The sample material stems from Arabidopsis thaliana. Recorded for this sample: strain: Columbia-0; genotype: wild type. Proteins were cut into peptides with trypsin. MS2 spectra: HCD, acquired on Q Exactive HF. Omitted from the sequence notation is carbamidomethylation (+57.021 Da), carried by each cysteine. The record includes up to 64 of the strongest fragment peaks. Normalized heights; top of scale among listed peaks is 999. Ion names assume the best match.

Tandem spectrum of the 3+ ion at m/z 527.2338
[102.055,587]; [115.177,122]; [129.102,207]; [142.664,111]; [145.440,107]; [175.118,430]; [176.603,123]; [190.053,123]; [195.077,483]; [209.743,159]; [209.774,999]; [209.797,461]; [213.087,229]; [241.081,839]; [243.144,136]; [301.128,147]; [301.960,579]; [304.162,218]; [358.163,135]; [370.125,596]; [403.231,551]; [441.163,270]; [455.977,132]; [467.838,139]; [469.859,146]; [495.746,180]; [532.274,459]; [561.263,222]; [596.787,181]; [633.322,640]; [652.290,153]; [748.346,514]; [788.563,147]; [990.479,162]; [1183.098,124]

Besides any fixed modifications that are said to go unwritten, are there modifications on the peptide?
The answer is no.

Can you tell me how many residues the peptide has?
13 residues long.

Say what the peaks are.
* 175.12 = y1+
* 304.16 = y2+
* 403.23 = y3+
* 532.27 = y4+
* 633.32 = y5+
* 748.35 = y6+
* 990.48 = y8+
* 495.75 = y8++
* 561.26 = y9++
* 596.79 = y10++
* 241.08 = b2-H2O+
* 370.13 = b3-H2O+
* 441.16 = b4-H2O+
* 102.06 = a1+
* 243.14 = int(NK)
* 358.16 = int(EVE)

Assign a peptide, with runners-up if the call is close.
{"EEEAMNKDTEVER": "almost certain"}

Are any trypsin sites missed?
Uncut after K7; total 1.

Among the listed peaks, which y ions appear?
y1, y2, y3, y4, y5, y6, y8, y9 and y10.